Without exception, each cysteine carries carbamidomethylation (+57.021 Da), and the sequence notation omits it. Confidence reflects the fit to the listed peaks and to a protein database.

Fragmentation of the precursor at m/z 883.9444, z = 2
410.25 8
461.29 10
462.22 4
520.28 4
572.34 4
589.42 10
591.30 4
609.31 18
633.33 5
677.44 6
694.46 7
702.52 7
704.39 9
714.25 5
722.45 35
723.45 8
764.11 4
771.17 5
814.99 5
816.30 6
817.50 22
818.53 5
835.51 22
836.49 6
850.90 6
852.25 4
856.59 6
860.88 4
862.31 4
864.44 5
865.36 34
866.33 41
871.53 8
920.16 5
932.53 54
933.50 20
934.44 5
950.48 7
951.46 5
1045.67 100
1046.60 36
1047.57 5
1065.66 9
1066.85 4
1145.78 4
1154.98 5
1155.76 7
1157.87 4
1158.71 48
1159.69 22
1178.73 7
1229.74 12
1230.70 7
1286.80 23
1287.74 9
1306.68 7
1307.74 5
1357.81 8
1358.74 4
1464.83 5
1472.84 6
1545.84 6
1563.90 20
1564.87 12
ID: FFDAGAILDDIQSAVGK
P(correct): 99%
Other candidates: -
PTMs: none
Intensity explained: 77%
Cleavages seen: 13 of 16
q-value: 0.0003
Source protein: Chloroplast sulfate-binding protein (Sbp, Q6QJE0)
Protein positions: 436-452
Species: Chlamydomonas reinhardtii
Order taken from the database: S13-A14, G16-K17
Peak labels: 410.25 (b_3), 461.29 (y_5), 462.22 (y_5 iso1), 520.28 (b_5-18), 572.34 (y_6-17), 589.42 (y_6), 591.30 (b_6-18), 609.31 (b_6), 694.46 (a_7), 702.52 (y_7), 704.39 (b_7-18), 722.45 (b_7), 723.45 (b_7 iso1), 817.50 (y_8), 835.51 (b_8), 836.49 (b_8 iso1), 932.53 (y_9), 933.50 (y_9 iso1), 950.48 (b_9), 951.46 (b_9 iso1), 1045.67 (y_10), 1046.60 (y_10 iso1), 1065.66 (b_10), 1066.85 (b_10 iso1), 1158.71 (y_11), 1159.69 (y_11 iso1), 1178.73 (b_11), 1229.74 (y_12), 1230.70 (y_12 iso1), 1286.80 (y_13), 1287.74 (y_13 iso1), 1306.68 (b_12), 1307.74 (b_12 iso1), 1357.81 (y_14), 1358.74 (y_14 iso1), 1464.83 (b_14), 1472.84 (y_15), 1545.84 (b_15-18), 1563.90 (b_15), 1564.87 (b_15 iso1)

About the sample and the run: The biological source of the sample is Chlamydomonas reinhardtii. Conditions of this sample: run type: fraction series; strain: UTEX 2337 (cell wall-less); material: whole cells; extract: nuclear extract (CelLytic PN kit); method: size exclusion fractionation (BioSep-SEC-s4000), Orbitrap Fusion; fraction: 34. Digestion enzyme: trypsin. MS2 resolution: low (0.5 m/z tolerance).